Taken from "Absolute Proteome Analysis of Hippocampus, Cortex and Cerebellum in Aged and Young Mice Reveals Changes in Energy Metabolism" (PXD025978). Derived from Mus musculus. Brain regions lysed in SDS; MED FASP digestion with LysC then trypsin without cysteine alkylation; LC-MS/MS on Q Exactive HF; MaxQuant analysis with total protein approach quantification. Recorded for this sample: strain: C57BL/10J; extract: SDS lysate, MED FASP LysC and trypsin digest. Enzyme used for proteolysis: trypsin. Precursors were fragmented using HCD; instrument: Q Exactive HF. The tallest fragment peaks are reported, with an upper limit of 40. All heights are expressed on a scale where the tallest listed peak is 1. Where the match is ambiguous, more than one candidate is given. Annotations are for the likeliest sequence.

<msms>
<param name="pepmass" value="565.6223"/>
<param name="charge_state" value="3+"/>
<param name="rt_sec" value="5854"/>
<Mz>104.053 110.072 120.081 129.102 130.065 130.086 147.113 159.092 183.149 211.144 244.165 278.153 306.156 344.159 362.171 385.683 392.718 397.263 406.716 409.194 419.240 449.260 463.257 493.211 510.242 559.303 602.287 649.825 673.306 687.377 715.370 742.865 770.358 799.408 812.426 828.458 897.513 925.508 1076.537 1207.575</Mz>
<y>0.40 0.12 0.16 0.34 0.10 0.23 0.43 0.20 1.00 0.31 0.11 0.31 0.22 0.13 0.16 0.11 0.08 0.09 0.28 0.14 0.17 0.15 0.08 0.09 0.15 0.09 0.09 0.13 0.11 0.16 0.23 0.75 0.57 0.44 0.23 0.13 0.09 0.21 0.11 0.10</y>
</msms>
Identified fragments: imm M 104.053, y(1)-H2O 129.102, y(1)-NH3 130.086, y(1) 147.113, imm W 159.092, a(2) 183.149, b(2) 211.144, y(2) 278.153, int(PYT-H2O) 344.159, int(PYT) 362.171, y(6)^2+ 385.683, b(6)^2+ 406.716, y(3) 409.194, b(7)^2+ 463.257, y(4)-NH3 493.211, y(4) 510.242, int(WMRQ) 602.287, y(10)^2+ 649.825, y(5) 673.306, y(11)^2+ 742.865, y(6) 770.358, y(12)^2+ 799.408, b(6) 812.426, a(7) 897.513, b(7) 925.508
Candidate: PLWMRQIPYTMMK, very high
Elemental formula: C78H123N19O17S3; Error: -3.3 ppm; Explained intensity: 77%; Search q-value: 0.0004; Neutral mass: 1693.845 Da; Peptide ends: one end was not made by the enzyme